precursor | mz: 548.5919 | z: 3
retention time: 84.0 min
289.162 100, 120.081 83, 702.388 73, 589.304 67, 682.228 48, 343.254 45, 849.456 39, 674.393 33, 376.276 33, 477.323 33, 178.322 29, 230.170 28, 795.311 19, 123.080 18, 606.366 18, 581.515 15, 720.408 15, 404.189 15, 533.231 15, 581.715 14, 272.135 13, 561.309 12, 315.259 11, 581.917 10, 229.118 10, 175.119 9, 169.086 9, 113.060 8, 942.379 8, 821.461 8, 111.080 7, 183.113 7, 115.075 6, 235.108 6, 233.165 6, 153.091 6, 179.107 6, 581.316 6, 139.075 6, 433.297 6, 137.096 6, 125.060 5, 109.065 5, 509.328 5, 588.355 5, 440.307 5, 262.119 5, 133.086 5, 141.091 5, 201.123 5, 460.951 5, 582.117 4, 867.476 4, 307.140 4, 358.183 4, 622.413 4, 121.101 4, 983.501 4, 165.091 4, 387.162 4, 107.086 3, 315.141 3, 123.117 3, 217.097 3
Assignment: (tmt)-LPC(mmts)IFIC(mmts)EN(deam)NR
Assignment confidence: very high
PTMs: a TMT 6/10/11-plex tag on the N-terminus, methylthio (MMTS) blocking on C3, methylthio (MMTS) blocking on C7 and deamidation on N9; Precursor error: -0.2 ppm; Explained intensity: 63%; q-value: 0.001
Interpreted peaks:
289.162 100 (y2), 120.081 83 (imm. F), 702.388 73 (b4), 589.304 67 (b3), 682.228 48 (y5), 343.254 45 (b1), 849.456 39 (b5), 674.393 33 (a4), 376.276 33 (?), 477.323 33 (?), 178.322 29 (?), 230.170 28 (whole tag), 795.311 19 (y6), 123.080 18 (?), 606.366 18 (?), 581.515 15 (?), 720.408 15 (?), 404.189 15 (y3), 533.231 15 (y4), 581.715 14 (?), 272.135 13 (y2-17), 561.309 12 (a3), 315.259 11 (a1), 581.917 10 (?), 229.118 10 (?), 175.119 9 (y1), 169.086 9 (?), 113.060 8 (?), 942.379 8 (y7), 821.461 8 (a5), 111.080 7 (?), 183.113 7 (?), 115.075 6 (?), 235.108 6 (?), 233.165 6 (?), 153.091 6 (?), 179.107 6 (?), 581.316 6 (?), 139.075 6 (?), 433.297 6 (?), 137.096 6 (?), 125.060 5 (?), 109.065 5 (?), 509.328 5 (?), 588.355 5 (?), 440.307 5 (b2), 262.119 5 (?), 133.086 5 (?), 141.091 5 (?), 201.123 5 (?), 460.951 5 (?), 582.117 4 (?), 867.476 4 (?), 307.140 4 (?), 358.183 4 (?), 622.413 4 (?), 121.101 4 (?), 983.501 4 (?), 165.091 4 (?), 387.162 4 (y3-17), 107.086 3 (?), 315.141 3 (?), 123.117 3 (?), 217.097 3 (?)

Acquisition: Organism(s): Mus musculus. Sample conditions: strain: C57BL/6J; material: quadriceps muscle; extract: TiO2 phosphopeptide enrichment (acetyl-lysine flow-through); sex: male; mixed groups: young, aged, aged + Corylin, pooled reference. Proteolysis: trypsin. Spectra from Orbitrap Fusion Lumos.